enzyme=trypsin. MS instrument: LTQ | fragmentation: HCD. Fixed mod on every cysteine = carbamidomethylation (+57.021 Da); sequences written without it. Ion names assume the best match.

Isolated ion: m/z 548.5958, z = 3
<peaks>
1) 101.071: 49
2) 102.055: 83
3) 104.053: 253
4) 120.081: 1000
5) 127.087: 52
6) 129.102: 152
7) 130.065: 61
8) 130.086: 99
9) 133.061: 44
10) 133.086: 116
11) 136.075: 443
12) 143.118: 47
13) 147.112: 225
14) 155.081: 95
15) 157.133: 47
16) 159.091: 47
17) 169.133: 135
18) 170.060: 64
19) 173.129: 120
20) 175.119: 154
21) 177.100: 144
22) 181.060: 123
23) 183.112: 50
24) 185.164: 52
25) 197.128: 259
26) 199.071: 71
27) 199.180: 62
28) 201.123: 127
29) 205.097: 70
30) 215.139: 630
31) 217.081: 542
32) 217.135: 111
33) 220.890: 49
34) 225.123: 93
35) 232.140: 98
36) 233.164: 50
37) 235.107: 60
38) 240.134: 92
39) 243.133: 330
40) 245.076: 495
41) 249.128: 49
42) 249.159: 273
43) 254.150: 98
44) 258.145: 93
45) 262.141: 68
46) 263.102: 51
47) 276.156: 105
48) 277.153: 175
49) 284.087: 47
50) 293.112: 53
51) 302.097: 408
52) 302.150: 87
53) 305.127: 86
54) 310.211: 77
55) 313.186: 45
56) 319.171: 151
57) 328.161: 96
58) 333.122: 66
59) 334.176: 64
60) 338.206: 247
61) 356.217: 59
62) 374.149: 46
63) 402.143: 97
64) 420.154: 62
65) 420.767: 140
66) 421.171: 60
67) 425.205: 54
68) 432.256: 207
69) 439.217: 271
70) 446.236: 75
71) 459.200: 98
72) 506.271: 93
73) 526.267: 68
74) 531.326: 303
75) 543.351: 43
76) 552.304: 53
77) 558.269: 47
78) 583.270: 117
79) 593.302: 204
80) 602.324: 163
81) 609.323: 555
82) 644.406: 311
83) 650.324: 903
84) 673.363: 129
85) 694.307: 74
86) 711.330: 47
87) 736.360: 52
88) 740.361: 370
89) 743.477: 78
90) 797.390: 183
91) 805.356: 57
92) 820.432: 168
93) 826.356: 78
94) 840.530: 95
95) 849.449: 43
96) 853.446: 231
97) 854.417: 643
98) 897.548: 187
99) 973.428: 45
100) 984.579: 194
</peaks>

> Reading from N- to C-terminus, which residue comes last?
The residue is lysine (K).

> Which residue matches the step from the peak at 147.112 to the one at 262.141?
The spacing comes out at 115.029. That corresponds to aspartate (D), residue mass 115.027.

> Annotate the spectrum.
mz,ion
147.112,y1
262.141,y2
425.205,y3
583.270,y5
711.330,y6
826.356,y7
973.428,y8
328.161,b3
459.200,b4
558.269,b5
129.102,y1-H2O
130.086,y1-NH3
694.307,y6-NH3
101.071,imm. Q
104.053,imm. M
120.081,imm. F
136.075,imm. Y

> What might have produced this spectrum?
  VNNMVLFDQGTYDK (confidence 0.99)
Apparently also in the isolation window: LSGPVLVLGSR (2+, m/z 549.34): y1 175.119, b2 201.123, b3 258.145, y3 319.171, y4 432.256, y5 531.326, y6 644.406, y7 743.477, y8 840.530, y9 897.548, y10 984.579